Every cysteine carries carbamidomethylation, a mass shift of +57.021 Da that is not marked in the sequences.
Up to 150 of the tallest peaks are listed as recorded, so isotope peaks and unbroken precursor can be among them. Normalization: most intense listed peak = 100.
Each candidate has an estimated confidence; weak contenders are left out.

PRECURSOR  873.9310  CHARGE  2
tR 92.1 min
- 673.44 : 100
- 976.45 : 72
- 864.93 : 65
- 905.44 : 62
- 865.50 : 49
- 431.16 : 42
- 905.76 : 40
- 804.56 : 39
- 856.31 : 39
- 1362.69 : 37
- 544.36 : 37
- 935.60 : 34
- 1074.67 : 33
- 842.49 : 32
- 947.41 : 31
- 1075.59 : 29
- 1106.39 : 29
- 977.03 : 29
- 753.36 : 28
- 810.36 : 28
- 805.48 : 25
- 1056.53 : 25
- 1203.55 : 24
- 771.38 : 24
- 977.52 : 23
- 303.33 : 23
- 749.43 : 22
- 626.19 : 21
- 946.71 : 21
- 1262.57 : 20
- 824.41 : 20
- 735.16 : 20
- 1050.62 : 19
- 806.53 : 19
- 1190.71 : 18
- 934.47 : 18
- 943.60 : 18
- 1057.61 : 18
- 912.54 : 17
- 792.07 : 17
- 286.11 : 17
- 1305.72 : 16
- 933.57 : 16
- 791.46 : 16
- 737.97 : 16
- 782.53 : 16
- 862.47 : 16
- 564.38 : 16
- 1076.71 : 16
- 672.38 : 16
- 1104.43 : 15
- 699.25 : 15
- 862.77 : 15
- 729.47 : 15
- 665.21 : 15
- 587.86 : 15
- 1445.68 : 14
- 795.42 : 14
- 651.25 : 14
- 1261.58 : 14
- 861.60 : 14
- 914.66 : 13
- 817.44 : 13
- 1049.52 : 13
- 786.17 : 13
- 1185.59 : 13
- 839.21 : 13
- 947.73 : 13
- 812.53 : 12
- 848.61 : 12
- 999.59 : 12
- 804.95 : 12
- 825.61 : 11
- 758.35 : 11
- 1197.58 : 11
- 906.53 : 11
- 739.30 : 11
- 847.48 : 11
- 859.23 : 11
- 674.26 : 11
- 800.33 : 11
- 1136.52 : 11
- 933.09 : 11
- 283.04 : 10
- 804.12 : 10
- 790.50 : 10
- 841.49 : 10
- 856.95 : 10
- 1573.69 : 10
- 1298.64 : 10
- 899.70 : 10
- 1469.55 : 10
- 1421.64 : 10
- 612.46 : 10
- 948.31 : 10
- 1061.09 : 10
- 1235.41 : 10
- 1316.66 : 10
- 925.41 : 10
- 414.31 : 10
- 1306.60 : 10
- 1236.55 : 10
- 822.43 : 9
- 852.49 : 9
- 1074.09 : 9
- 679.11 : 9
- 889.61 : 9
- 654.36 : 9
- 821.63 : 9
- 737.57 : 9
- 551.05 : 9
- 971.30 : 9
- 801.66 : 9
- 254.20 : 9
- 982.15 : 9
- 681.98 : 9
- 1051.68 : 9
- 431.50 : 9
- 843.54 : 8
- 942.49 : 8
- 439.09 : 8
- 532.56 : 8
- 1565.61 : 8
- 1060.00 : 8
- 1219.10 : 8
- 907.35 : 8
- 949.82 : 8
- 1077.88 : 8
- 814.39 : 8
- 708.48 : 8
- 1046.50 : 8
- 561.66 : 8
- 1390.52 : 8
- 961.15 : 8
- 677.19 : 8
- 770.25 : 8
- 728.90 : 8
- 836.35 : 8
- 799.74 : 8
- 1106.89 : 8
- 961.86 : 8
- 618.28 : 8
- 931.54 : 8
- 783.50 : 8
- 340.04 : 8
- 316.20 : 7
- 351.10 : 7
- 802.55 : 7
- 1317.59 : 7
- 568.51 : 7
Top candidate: ASLLGDDVATMELQQR
Match confidence: 0.99
PTMs: none; Elemental formula: C72H123N21O27S; Calculated mass: 1745.8618 Da; Explained intensity: 36%; From protein: Cilia- and flagella-associated protein 36 (AB1Y20_014720, A0AB34IDY0); Species: Prymnesium parvum; Order not fixed by the main ion series: A1-L4, Q15-R16
Peak labels:
| m/z | ion |
|---|---|
| 254.20 | b3-H2O |
| 303.33 | y2 |
| 414.31 | a5 |
| 431.16 | y3 |
| 544.36 | y4 |
| 654.36 | b7-H2O |
| 672.38 | b7 |
| 673.44 | y5 |
| 674.26 | y5 M+1 |
| 681.98 | y12^2 |
| 753.36 | b8-H2O |
| 771.38 | b8 |
| 804.56 | y6 |
| 824.41 | b9-H2O |
| 842.49 | b9 |
| 843.54 | b9 M+1 |
| 864.93 | precursor-H2O^2 |
| 905.44 | y7 |
| 943.60 | b10 |
| 976.45 | y8 |
| 1056.53 | b11-H2O |
| 1074.67 | b11 |
| 1075.59 | y9 |
| 1076.71 | y9 M+1 |
| 1185.59 | b12-H2O |
| 1190.71 | y10 |
| 1203.55 | b12 |
| 1298.64 | b13-H2O |
| 1305.72 | y11 |
| 1306.60 | y11 M+1 |
| 1316.66 | b13 |
| 1317.59 | b13 M+1 |
| 1362.69 | y12 |

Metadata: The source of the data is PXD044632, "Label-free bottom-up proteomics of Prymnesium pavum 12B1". Sample: Prymnesium parvum. The sample: strain: 12B1; material: lyophilized cell pellet; extract: tryptic peptides (urea/SDS lysate). Digested with trypsin. The peptide ions were fragmented by CID; the mass spectrometer was Orbitrap Fusion. MS2 resolution: low (0.5 m/z tolerance).